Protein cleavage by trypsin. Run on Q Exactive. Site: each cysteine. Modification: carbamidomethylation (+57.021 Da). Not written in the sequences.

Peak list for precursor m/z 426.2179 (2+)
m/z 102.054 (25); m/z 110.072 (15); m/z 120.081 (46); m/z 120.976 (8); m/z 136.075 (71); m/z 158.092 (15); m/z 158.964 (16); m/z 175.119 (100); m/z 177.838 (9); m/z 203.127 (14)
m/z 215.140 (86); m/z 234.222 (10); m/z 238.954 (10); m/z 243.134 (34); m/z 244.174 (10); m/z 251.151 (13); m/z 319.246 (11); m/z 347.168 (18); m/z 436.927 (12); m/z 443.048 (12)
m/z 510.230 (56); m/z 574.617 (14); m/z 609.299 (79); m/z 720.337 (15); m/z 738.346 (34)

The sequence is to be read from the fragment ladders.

The neutral mass is 850.421 Da for the 2+ precursor at m/z 426.2179.

From a start of water plus a proton (19.018), the y ions read from the C-terminal end:
y1 175.119: +156.101 = R
y3 347.168: +172.049 = tentatively D + G, order unknown
y4 510.230: +163.062 = Y
y5 609.299: +99.069 = V
y6 738.346: +129.047 = E
Final y -> MH+: 113.08 = L/I

Result: LEVY<172.049>R, incomplete where a mass is shown. Leu and Ile weigh the same, so both are written L.

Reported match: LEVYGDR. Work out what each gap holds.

172.049 Da is GD, whose residues add up to 172.048.
Its calculated mass is 850.418 Da, and the precursor gives 850.421.

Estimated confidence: 98%
Assigned peaks:
  102.05 Imm-E
  136.08 Imm-Y
  158.09 y1-NH3+
  175.12 y1+
  215.14 a2+
  243.13 b2+
  347.17 y3+
  510.23 y4+
  609.30 y5+
  720.34 y6-H2O+
  738.35 y6+